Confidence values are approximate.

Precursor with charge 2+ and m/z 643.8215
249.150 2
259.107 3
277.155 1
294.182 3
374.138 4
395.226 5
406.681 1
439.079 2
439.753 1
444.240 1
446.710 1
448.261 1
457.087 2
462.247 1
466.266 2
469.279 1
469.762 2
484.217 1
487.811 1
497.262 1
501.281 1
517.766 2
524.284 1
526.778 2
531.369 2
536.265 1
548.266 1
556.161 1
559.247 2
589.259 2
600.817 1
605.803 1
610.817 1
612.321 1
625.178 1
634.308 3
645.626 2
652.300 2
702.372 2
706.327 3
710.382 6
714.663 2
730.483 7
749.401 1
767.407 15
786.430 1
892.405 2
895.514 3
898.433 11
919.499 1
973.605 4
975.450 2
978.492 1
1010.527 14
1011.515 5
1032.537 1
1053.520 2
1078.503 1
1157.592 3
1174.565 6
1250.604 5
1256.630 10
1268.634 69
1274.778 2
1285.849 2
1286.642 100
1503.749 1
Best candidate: (ac)-SFDKGPFATFK (prob. 85%); or something else (prob. 15%)
Mass error: -4.5 ppm
Matched intensity: 49%
Bond coverage: 8 of 10
From protein: WD repeat-containing protein 82 (WDR82, Q6UXN9)
Organism: Homo sapiens
Order taken from the database: P6-F7, F10-K11
Assignments: 259.107 b2-H2O, 277.155 y2-NH3, 294.182 y2, 374.138 b3-H2O, 395.226 y3, 446.710 b8++, 448.261 y8++, 466.266 y4, 497.262 y9-NH3++, 559.247 b5-H2O, 710.382 y6, 749.401 y7-H2O, 767.407 y7, 892.405 b8, 895.514 y8, 975.450 b9-H2O, 1010.527 y9, 1157.592 y10, 1286.642 precursor

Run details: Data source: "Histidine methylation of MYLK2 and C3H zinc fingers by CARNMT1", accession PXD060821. Species listed for the study: Caenorhabditis elegans and Homo sapiens. Sample conditions: strain: Flp-In T-REx 293 (HEK293-derived). The sample was digested using trypsin. MS instrument: timsTOF Pro.